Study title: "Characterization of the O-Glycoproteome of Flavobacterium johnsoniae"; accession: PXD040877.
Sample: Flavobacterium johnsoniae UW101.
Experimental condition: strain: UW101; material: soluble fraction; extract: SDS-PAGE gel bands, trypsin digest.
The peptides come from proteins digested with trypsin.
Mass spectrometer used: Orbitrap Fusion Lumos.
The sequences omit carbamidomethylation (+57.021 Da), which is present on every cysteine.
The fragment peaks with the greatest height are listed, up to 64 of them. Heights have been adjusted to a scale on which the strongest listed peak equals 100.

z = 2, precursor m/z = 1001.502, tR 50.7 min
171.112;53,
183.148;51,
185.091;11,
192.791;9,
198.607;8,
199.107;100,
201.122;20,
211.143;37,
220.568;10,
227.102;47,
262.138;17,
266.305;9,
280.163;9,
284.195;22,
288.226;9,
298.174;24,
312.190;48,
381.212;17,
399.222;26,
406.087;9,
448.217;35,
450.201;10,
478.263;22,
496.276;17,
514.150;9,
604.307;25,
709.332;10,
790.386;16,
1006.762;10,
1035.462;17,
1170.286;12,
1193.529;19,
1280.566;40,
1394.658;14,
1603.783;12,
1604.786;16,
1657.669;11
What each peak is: {"171.112": "a2", "183.148": "internal PI-CO", "185.091": "internal SP", "199.107": "b2", "201.122": "internal LS", "211.143": "internal PI", "262.138": "y2", "280.163": "internal LSP-H2O", "284.195": "a3", "298.174": "internal LSP", "312.190": "b3", "381.212": "b4-H2O", "399.222": "b4", "448.217": "y3", "478.263": "b5-H2O", "496.276": "b5", "604.307": "y5", "790.386": "y6", "1035.462": "y8", "1193.529": "y10", "1280.566": "y11", "1603.783": "y14", "1604.786": "y14 13C"}
Assignment: (+26)-TALSPIISGTMNWGVWDK
Reliability: 85%
Next best: anything else (15%)
Mods: an acetaldehyde adduct on the N-terminus | Calculated mass: 2001.0030 Da | Intensity explained: 79% | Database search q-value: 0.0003 | Source protein: Aldo/keto reductase (Fjoh_0714, A5FM22) | Location: 4-21 | Residues the ladder does not order: T1-A2, G9-T10, M11-N12, G14-V15, D17-K18